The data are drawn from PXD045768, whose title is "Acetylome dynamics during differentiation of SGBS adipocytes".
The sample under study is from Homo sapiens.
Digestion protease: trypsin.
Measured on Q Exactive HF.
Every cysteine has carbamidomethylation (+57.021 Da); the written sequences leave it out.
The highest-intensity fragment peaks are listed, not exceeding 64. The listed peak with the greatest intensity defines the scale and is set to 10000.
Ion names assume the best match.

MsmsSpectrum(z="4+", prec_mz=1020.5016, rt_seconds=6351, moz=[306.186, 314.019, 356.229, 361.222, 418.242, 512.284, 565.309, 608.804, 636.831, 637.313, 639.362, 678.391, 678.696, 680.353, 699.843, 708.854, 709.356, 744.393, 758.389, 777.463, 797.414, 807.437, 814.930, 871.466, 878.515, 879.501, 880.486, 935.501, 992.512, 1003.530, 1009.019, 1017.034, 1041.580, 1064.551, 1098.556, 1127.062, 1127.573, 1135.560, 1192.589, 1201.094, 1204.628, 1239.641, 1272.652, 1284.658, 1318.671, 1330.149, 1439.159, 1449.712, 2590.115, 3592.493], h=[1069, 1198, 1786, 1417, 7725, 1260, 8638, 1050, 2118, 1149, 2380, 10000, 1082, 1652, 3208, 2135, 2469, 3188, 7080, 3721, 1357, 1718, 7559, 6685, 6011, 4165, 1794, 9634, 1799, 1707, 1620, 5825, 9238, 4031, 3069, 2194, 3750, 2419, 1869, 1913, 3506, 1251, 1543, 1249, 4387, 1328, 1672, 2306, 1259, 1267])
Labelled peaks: 361.22: y3 +VSR; 418.24: y4 +G; 565.31: y5 +F; 678.39: y6 +L; 777.46: y7 +V; 878.52: y8 +T; 1041.58: y9 +Y; 1204.63: y10 +Y; 1318.67: y11 +N; 1449.71: y12 +M; 356.23: b3 +AK[+42.0470]N; 639.36: b5 +PW; 1064.55: b9; 1272.65: b11 +AH; 636.83: b11^2+; 680.35: b12^2+ +S; 708.85: b13^2+ +G; 758.39: b14^2+ +V; 814.93: b15^2+ +L; 871.47: b16^2+ +L; 935.50: b17^2+ +Q; 1017.03: b18^2+ +Y; 1098.56: b19^2+ +Y; 1127.06: b20^2+ +G; 512.28: y9-18^2+; 699.84: b13-18^2+; 709.36: b13^2+ M+1; 1127.57: b20^2+ M+1
Sequence: AK[+42.0470]NPWPNVDAHSGVLLQYYGM[+15.9949]TEMNYYTVLFGVSR
Match probability: 0.65
Lower-ranked matches: AK[+42.0470]NPWPNVDAHSGVLLQYYGMTEM[+15.9949]NYYTVLFGVSR - 0.25
Protein: Citrate synthase, mitochondrial (CS, O75390) | Position in protein: 394-428 | Organism: Homo sapiens | Measured neutral mass: 4077.977 Da